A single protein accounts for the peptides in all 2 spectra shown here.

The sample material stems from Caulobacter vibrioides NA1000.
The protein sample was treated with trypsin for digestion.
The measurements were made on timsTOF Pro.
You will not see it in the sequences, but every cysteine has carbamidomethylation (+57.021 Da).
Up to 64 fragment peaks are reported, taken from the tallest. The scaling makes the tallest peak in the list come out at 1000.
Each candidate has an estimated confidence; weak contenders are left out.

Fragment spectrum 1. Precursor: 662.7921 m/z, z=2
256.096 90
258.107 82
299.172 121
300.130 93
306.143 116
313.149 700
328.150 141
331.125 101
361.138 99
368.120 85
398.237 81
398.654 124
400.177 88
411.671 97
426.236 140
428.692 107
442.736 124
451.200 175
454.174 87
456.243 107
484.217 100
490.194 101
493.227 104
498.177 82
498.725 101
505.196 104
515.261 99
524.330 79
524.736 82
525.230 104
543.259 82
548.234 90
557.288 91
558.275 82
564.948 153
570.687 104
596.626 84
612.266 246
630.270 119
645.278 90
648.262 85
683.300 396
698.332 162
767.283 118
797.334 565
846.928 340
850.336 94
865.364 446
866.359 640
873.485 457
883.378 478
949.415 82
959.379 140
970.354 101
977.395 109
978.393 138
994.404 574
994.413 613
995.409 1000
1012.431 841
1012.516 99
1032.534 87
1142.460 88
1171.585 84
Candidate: TPNPDSANSQFF 98%
Fragment annotation: [(313.149, "b(3)"), (525.230, "b(5)"), (612.266, "b(6)"), (683.300, "b(7)"), (797.334, "b(8)"), (866.359, "b(9)-H2O"), (994.413, "b(10)-H2O"), (995.409, "b(10)-NH3"), (1012.431, "b(10)"), (1142.460, "b(11)-NH3")]

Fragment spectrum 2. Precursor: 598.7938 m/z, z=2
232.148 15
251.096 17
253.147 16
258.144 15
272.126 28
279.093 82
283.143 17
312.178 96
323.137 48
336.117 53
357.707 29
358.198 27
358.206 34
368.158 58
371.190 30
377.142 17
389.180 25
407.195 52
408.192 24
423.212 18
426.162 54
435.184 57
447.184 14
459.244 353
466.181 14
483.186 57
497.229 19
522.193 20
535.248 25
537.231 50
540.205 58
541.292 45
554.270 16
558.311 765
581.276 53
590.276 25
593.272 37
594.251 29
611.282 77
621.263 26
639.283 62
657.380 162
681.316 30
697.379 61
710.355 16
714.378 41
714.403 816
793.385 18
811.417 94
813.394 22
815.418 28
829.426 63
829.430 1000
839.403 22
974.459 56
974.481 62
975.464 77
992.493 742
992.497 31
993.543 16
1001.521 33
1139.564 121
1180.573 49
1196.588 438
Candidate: GFYDGVVFHR 99%
Fragment annotation: [(312.178, "y(2)"), (336.117, "internal YDG"), (357.707, "y(6)++"), (368.158, "b(3)"), (371.190, "internal DGVV"), (426.162, "internal FYD"), (435.184, "internal YDGV"), (459.244, "y(3)"), (483.186, "b(4)"), (522.193, "b(5)-H2O"), (540.205, "b(5)"), (541.292, "y(4)-NH3"), (558.311, "y(4)"), (590.276, "parent-NH3++"), (611.282, "a(6)"), (621.263, "b(6)-H2O"), (639.283, "b(6)"), (657.380, "y(5)"), (697.379, "y(6)-NH3"), (714.403, "y(6)"), (811.417, "y(7)-H2O"), (829.430, "y(7)"), (974.481, "y(8)-H2O"), (975.464, "y(8)-NH3"), (992.497, "y(8)"), (1139.564, "y(9)"), (1196.588, "parent")]

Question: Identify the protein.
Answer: Peptidyl-prolyl cis-trans isomerase (CCNA_01655, A0A0H3C7Y1).

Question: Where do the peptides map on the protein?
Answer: GFYDGVVFHR (41-50), TPNPDSANSQFF (94-105).

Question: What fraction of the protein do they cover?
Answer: 14% of the protein: 22 of 155 residues.